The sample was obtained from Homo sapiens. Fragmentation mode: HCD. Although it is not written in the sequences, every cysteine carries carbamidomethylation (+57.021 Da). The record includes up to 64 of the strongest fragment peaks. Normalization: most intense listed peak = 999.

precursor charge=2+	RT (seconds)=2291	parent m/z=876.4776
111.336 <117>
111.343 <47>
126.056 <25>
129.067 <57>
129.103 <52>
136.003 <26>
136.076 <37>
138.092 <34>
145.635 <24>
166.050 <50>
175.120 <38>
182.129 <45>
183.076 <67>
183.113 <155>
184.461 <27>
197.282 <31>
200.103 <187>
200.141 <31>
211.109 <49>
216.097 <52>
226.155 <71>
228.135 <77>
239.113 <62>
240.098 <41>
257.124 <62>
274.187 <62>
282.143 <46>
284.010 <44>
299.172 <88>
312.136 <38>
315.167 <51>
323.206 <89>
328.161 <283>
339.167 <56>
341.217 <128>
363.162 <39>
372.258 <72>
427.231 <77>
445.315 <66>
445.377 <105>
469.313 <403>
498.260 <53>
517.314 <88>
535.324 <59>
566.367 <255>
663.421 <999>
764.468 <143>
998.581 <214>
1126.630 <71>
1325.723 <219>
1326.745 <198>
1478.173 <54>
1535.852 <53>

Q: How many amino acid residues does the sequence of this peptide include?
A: 16 residues.

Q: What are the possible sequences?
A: AQQVAQQYATPPPPKK
Posterior probability: 0.99
Could also be: none

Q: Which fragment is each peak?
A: y6 (663.421); y4 (469.313); b3 (328.161); y5 (566.367); y12 (1325.723); b2 (200.103); y7 (764.468); PPK internal (323.206); PPPPK internal (517.314); QVA internal (299.172); QV internal (228.135); b4 (427.231); y3 (372.258); PK internal (226.155); y10 (1126.630); b2-NH3 (183.076); QQ internal (257.124); y1-H2O (129.103); imm(Y) (136.076); QV-CO internal (200.141)

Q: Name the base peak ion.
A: m/z 663.421 is due to y6, that is, the last 6 residues (PPPPKK), charge 1+.

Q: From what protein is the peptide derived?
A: RING1 and YY1-binding protein (RYBP, Q8N488), residues 63 to 78.

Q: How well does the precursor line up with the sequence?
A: From the calculated m/z, 876.4756, an error of +2.3 ppm follows.